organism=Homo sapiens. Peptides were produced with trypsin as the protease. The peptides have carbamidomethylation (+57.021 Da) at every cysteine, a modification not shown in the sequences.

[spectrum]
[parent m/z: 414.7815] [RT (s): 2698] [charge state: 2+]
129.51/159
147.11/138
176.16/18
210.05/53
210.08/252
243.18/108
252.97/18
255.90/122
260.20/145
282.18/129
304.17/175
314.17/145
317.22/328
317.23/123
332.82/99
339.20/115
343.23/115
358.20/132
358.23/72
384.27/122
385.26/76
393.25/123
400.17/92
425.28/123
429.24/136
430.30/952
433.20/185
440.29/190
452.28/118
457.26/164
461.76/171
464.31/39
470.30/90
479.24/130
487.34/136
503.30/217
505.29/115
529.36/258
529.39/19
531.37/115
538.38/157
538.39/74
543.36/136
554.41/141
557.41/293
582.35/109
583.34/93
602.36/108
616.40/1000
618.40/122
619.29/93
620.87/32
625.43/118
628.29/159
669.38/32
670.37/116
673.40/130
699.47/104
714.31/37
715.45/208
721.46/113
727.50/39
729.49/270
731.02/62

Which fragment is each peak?
147.11 -> y1, 282.18 -> b3-H2O, 317.22 -> y3, 430.30 -> y4, 529.36 -> y5, 616.40 -> y6, 729.49 -> y7

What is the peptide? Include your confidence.
- VLSVIGLK [0.99]